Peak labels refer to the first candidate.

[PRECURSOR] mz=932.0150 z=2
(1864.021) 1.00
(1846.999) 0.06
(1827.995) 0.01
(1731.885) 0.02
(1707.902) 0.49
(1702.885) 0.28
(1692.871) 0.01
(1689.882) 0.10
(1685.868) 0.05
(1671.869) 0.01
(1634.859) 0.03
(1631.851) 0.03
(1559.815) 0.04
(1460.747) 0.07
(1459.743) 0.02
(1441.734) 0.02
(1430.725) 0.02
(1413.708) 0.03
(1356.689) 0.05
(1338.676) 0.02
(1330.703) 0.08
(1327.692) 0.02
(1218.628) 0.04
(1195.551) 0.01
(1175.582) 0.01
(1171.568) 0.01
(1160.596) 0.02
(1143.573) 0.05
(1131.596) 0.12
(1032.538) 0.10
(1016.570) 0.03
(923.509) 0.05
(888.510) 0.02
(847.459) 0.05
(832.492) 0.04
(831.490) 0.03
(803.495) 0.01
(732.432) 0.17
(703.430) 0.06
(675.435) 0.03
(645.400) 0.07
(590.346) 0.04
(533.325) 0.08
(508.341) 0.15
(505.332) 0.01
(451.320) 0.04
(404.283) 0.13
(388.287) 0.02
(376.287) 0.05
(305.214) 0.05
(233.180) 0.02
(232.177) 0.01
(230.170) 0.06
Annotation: 451.320 is y1 | 508.341 is y2 | 645.400 is y3 | 732.432 is y4 | 847.459 is y5 | 1032.538 is y7 | 1160.596 is y8 | 1330.703 is y10 | 1459.743 is y11 | 404.283 is b1 | 533.325 is b2 | 590.346 is b3 | 703.430 is b4 | 831.490 is b5 | 888.510 is b6 | 1016.570 is b7 | 1131.596 is b8 | 1218.628 is b9 | 1143.573 is y8-17 | 1441.734 is y11-18 | 376.287 is a1 | 505.332 is a2 | 675.435 is a4 | 803.495 is a5 | 923.509 is p-17^2+ | 305.214 is tag ion
Top hit: (+304.21)-VEGLQGQDSHGK(+304.21)
Estimated probability: 99%
Elemental formula: C67[13C]14H133N19[15N]4O26 | Monoisotopic mass: 1862.0143 Da | Precursor error: +0.6 ppm | Intensity explained: 38% | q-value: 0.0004 | Protein match: Calpain-5-like (LOC103051404, A0A9F2NHM3) | Position in protein: 529-540 | Species: Python bivittatus | Residues the ladder does not order: none

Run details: The sample originates from Python bivittatus. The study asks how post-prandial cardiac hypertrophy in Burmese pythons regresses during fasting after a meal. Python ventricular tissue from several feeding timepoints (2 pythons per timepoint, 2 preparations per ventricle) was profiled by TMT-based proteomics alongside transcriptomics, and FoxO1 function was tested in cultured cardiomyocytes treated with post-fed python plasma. Digestion: trypsin. Mass spectrometer: Q Exactive HF-X. Processing: isotope clusters collapsed and converted to charge 1; other peaks left as measured.